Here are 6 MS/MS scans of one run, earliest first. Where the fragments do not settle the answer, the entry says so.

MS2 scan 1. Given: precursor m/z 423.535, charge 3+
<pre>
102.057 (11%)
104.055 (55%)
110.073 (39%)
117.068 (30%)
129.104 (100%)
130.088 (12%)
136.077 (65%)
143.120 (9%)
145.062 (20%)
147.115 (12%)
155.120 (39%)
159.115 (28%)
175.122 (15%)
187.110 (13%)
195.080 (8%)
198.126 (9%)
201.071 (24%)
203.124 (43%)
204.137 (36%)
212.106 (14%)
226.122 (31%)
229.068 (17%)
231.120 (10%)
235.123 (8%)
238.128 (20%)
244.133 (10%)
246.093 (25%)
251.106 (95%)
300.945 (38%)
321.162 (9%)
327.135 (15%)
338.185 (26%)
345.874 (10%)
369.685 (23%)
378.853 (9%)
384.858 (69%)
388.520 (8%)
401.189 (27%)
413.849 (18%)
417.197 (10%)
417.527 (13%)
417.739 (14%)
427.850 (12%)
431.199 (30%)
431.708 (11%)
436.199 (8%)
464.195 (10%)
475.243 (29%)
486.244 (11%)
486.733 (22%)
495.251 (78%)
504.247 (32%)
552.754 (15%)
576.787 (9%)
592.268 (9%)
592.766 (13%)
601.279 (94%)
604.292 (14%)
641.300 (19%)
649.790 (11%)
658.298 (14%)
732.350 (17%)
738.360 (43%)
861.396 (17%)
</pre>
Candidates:
  DYKEQEHYR selected as M+1: almost certain, 99%
Modified residues: none | Chemical formula: C55H78N16O19 | Calculated monoisotopic mass: 1266.5629 Da | Backbone bonds with an ion: 8 of 8
Annotation: 102.057 -> Imm-E; 110.073 -> Imm-H; 136.077 -> Imm-Y; 175.122 -> y1; 238.128 -> y3++; 251.106 -> a2; 321.162 -> y2-NH3; 338.185 -> y2; 384.858 -> y8+++; 417.197 -> precursor-H2O+++; 417.527 -> precursor-NH3+++; 431.199 -> y6++; 475.243 -> y3; 486.244 -> y7-H2O++; 486.733 -> y7-NH3++; 495.251 -> y7++; 576.787 -> y8++; 604.292 -> y4; 732.350 -> y5; 861.396 -> y6

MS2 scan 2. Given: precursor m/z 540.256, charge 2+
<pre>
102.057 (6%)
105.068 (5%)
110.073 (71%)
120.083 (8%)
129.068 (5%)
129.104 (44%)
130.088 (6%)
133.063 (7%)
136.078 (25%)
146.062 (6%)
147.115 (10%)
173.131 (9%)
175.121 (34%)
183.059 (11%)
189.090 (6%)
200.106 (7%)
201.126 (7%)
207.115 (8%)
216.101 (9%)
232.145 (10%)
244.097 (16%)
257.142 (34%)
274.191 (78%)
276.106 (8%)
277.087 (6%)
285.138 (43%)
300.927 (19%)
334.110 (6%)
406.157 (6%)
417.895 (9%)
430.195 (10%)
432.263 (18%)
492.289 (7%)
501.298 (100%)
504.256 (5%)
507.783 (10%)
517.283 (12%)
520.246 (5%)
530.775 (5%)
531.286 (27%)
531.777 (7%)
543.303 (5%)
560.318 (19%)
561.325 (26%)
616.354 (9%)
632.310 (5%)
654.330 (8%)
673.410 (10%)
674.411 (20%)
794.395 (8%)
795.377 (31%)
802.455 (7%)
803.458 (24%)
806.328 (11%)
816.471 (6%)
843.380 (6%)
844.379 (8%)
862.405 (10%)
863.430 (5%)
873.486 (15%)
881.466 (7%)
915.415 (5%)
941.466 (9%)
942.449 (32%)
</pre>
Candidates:
  HFYQN(deam)DVR: highly likely, 90%
  HFYQ(deam)NDVR: less likely, 10%
Localization is not certain.
Modified residues: deamidation on N5 | Chemical formula: C48H66N14O15 | Calculated monoisotopic mass: 1078.4832 Da | Backbone bonds with an ion: 5 of 7
Annotation (best match): 110.073 -> Imm-H; 120.083 -> Imm-F; 136.078 -> Imm-Y; 175.121 -> y1; 257.142 -> a2; 274.191 -> y2; 285.138 -> b2; 430.195 -> b3-H2O; 632.310 -> y5; 795.377 -> y6; 806.328 -> b6; 942.449 -> y7

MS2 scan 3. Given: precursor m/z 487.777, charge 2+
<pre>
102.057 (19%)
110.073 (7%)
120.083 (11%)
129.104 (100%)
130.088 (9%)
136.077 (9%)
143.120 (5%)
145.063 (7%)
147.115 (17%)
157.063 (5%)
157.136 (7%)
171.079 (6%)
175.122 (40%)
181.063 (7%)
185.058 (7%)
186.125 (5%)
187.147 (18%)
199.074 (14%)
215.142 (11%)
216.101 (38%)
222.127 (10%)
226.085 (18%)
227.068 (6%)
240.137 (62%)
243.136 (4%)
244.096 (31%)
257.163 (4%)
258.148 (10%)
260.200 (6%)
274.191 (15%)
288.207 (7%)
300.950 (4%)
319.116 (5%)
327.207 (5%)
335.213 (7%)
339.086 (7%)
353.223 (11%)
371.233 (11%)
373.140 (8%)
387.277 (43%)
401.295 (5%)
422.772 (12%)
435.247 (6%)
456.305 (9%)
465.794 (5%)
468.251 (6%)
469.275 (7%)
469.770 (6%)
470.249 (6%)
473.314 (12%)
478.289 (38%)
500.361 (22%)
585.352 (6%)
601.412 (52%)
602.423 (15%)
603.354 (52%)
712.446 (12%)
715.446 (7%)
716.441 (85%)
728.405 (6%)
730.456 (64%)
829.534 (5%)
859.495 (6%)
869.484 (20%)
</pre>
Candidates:
  NEETILVR selected as M+1: almost certain, 99%
Modified residues: none | Chemical formula: C41H72N12O15 | Calculated monoisotopic mass: 972.5240 Da | Backbone bonds with an ion: 7 of 7
Annotation: 102.057 -> Imm-E; 175.122 -> y1; 216.101 -> a2; 226.085 -> b2-H2O; 227.068 -> b2-NH3; 244.096 -> b2; 257.163 -> y2-NH3; 274.191 -> y2; 373.140 -> b3; 387.277 -> y3; 500.361 -> y4; 601.412 -> y5; 712.446 -> y6-H2O; 730.456 -> y6; 859.495 -> y7

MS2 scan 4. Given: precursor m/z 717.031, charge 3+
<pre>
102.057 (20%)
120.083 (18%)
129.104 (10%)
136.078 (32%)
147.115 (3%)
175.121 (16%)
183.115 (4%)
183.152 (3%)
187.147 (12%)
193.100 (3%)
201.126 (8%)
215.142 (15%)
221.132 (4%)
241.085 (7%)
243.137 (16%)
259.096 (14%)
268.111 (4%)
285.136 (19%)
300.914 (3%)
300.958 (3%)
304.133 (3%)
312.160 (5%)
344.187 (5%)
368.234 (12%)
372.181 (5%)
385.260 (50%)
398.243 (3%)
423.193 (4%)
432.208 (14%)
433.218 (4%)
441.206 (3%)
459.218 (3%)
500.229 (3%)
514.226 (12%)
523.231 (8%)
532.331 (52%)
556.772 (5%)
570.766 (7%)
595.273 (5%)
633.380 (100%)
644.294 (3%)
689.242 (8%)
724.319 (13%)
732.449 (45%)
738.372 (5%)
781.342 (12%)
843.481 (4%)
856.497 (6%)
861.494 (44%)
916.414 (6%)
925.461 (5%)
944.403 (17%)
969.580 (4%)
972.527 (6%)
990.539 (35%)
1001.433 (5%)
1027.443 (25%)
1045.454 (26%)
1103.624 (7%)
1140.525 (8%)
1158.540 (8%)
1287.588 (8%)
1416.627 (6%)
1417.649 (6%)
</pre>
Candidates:
  FHFYEGYTLEEVTFPIR selected as M+1: almost certain, 99%
Modified residues: none | Chemical formula: C104H142N22O28 | Calculated monoisotopic mass: 2147.0364 Da | Backbone bonds with an ion: 14 of 16
Annotation: 102.057 -> Imm-E; 120.083 -> Imm-F; 136.078 -> Imm-Y; 175.121 -> y1; 183.115 -> int. VT-H2O; 187.147 -> int. TL-CO; 201.126 -> int. VT; 215.142 -> int. TL; 241.085 -> int. EE-H2O; 243.137 -> int. LE; 259.096 -> int. EE; 285.136 -> b2; 344.187 -> int. TLE; 368.234 -> y3-NH3; 372.181 -> int. LEE; 385.260 -> y3; 432.208 -> b3; 459.218 -> int. EEVT; 514.226 -> b8-H2O++; 523.231 -> b8++; 532.331 -> y4; 570.766 -> b9-H2O++; 595.273 -> b4; 633.380 -> y5; 644.294 -> b10++; 724.319 -> b5; 732.449 -> y6; 781.342 -> b6; 843.481 -> y7-H2O; 861.494 -> y7; 916.414 -> a7; 944.403 -> b7; 972.527 -> y8-H2O; 990.539 -> y8; 1027.443 -> b8-H2O; 1045.454 -> b8; 1103.624 -> y9; 1140.525 -> b9-H2O; 1158.540 -> b9; 1287.588 -> b10; 1416.627 -> b11

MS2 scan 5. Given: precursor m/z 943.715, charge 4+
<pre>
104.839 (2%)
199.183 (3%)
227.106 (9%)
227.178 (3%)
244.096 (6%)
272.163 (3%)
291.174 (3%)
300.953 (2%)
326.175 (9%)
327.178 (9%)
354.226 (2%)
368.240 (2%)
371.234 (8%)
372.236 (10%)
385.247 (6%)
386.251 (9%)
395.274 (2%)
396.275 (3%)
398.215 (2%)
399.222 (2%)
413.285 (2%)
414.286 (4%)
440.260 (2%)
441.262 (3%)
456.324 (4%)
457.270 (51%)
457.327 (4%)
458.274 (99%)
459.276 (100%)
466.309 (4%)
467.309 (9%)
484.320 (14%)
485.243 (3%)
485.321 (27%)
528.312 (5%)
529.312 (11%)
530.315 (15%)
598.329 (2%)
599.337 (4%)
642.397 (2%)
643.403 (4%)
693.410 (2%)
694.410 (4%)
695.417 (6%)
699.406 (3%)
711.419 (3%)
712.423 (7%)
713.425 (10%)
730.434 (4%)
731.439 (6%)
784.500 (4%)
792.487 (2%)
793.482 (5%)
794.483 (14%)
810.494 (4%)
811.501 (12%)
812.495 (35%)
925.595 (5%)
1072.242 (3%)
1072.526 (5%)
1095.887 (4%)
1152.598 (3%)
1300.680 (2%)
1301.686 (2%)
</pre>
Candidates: no peptide assigned

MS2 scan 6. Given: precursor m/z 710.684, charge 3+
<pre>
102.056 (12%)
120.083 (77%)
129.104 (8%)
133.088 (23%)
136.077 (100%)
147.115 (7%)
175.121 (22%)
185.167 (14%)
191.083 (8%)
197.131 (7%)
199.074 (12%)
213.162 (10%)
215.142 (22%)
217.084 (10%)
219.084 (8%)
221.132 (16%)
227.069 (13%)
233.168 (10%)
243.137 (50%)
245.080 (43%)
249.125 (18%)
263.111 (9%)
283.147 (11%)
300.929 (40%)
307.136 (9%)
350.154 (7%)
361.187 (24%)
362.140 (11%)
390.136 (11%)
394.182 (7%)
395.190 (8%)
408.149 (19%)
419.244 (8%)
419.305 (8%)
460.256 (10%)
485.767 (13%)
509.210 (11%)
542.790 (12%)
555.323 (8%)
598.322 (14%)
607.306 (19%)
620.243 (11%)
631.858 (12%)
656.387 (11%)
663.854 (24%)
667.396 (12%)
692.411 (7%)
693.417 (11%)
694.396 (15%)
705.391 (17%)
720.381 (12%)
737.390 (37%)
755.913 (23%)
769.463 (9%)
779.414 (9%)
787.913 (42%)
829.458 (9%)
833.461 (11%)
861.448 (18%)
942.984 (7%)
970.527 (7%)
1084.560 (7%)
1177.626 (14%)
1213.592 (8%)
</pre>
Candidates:
  EDYFTFIENHLM(ox)LVGER selected as M+1: almost certain, 99%
Modified residues: oxidation on M12 | Chemical formula: C96H141N23O30S | Calculated monoisotopic mass: 2127.9935 Da | Backbone bonds with an ion: 13 of 16
Annotation: 102.056 -> a1; 120.083 -> Imm-F; 136.077 -> Imm-Y; 175.121 -> y1; 185.167 -> int. LV-CO; 213.162 -> int. LV; 215.142 -> int. IE-CO; 217.084 -> a2; 221.132 -> int. FT-CO; 227.069 -> b2-H2O; 243.137 -> int. IE; 245.080 -> b2; 249.125 -> int. FT; 361.187 -> y3; 390.136 -> b3-H2O; 408.149 -> b3; 460.256 -> y4; 485.767 -> y8++; 542.790 -> y9++; 607.306 -> y10++; 631.858 -> y11-CH4SO++; 663.854 -> y11++; 705.391 -> y12-CH4SO++; 720.381 -> y6; 737.390 -> y12++; 755.913 -> y13-CH4SO++; 769.463 -> y7-CH4SO; 787.913 -> y13++; 833.461 -> y7; 861.448 -> y14++; 942.984 -> y15++; 970.527 -> y8; 1084.560 -> y9

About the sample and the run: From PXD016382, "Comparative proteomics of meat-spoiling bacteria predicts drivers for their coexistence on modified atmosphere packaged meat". Recorded for this sample: material: bacterial cells; medium: meat simulation medium; time: exponential growth phase. The sample was digested using trypsin. Mass spectrometer Q Exactive HF-X, fragmentation HCD.